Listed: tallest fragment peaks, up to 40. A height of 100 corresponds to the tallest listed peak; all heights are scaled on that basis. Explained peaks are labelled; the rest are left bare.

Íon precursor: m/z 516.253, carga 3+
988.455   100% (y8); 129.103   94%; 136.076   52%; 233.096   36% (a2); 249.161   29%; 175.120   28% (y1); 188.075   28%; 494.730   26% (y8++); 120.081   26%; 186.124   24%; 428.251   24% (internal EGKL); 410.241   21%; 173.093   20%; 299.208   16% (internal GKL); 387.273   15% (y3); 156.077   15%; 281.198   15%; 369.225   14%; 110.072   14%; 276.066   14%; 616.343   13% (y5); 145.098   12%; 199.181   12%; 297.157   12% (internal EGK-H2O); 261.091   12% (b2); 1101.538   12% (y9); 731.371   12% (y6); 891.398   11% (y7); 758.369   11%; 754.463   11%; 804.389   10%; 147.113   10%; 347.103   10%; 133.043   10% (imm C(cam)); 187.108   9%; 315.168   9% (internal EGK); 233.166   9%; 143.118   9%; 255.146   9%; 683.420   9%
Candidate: MEGKLPC[+57.0215]DNDVIR (confident)
Monoisotopic mass: 1545.7279 Da
Share of listed intensity explained: 41%
Bond coverage: 8 of 12
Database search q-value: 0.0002
Protein: Guanylate-binding protein (NEMVEDRAFT_v1g200212, A7RPM0)
Location: 246-258
Species: Nematostella vectensis
Precursor neutral mass: 1545.737 Da
Residues whose order the peaks leave open: M1-E2, G3-K4, N9-D10, V11-I12

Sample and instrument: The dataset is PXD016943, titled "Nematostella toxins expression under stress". The analysed material came from Nematostella vectensis. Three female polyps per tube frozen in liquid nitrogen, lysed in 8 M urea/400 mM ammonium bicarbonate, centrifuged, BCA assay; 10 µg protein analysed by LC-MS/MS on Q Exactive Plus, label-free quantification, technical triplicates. Experimental condition: material: whole polyps (3 females pooled); strain: North Carolina population; treatment: control (20 °C, normal conditions). The proteins were cleaved with trypsin. Note that fragmentation was by HCD.